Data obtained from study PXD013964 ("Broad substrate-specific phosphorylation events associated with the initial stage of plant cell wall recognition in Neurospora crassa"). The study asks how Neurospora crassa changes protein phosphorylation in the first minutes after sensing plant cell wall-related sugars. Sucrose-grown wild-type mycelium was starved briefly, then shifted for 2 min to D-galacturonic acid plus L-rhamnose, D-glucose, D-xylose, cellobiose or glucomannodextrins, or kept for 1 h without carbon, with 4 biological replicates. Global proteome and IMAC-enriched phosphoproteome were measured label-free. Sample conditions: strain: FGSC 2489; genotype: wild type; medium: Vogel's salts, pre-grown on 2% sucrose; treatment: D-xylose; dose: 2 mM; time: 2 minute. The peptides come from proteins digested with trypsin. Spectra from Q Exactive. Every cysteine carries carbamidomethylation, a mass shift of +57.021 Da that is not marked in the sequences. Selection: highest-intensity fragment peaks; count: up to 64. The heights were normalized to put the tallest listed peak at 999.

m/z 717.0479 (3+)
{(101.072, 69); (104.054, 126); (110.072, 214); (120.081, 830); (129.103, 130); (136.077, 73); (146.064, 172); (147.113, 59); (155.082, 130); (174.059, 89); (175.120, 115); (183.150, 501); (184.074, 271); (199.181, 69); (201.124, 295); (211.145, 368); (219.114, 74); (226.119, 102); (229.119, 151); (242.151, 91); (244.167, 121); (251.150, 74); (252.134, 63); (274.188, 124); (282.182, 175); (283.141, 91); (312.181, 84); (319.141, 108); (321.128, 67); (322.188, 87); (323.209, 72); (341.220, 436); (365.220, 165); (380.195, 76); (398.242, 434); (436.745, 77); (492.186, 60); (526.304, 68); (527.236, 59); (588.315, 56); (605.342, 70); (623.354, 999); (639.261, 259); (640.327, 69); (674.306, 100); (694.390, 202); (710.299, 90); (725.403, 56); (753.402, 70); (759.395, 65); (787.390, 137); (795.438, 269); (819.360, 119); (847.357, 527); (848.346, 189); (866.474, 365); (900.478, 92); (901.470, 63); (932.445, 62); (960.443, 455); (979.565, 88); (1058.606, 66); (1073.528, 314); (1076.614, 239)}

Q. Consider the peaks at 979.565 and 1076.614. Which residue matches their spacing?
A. The spacing of 97.049 matches proline (P), whose residue mass is 97.053.

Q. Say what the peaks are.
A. 147.113 y1, 244.167 y2, 341.220 y3, 398.242 y4, 526.304 y5, 623.354 y6, 312.181 y6++, 694.390 y7, 795.438 y8, 866.474 y9, 979.565 y10, 1076.614 y11, 174.059 b1, 321.128 b2, 639.261 b5, 710.299 b6, 847.357 b7, 960.443 b8, 1073.528 b9, 129.103 y1-H2O, 323.209 y3-H2O, 1058.606 y11-H2O, 146.064 a1, 819.360 a7, 932.445 a8, 155.082 int. GP, 183.150 int. IP-CO, 211.145 int. IP, 219.114 int. FA, 226.119 int. PQ, 251.150 int. HL, 252.134 int. GPP, 282.182 int. PLA, 283.141 int. PQG, 319.141 int. FGN, 322.188 int. AHL, 380.195 int. PQGP, 101.072 Imm-Q, 104.054 Imm-M, 110.072 Imm-H, 120.081 Imm-F

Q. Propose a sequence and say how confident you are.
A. [Acetyl]-MFGNFAHLIPLATAPQGPPK
Match confidence: very strong, 99%

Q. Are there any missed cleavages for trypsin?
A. Count: 0.